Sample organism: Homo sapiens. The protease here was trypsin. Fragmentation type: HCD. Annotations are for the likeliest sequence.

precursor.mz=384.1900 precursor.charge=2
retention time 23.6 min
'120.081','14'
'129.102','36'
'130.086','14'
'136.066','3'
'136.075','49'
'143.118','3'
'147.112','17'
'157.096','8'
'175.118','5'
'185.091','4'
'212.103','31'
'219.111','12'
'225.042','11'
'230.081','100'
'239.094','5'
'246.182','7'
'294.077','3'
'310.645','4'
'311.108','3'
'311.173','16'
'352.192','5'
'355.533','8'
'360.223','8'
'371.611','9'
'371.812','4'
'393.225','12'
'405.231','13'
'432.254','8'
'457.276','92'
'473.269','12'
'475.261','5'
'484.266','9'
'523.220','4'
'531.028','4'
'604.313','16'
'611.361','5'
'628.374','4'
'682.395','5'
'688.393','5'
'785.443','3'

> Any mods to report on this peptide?
Yes. Modification list: oxidation on M2.

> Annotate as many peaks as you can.
457.276 is y4, 136.075 is Imm-Y, 129.102 is y1-H2O, 147.112 is y1, 604.313 is y5, 311.173 is int PNV, 130.086 is y1-NH3, 360.223 is y3, 246.182 is y2, 352.192 is p-CH4SO^2, 311.108 is b2

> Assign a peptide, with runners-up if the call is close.
YM(ox)PNVK, very high, 99%

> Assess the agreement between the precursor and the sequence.
Since the calculated m/z is 384.1915, the error works out to -3.8 ppm.

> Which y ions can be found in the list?
y1, y2, y3, y4 and y5.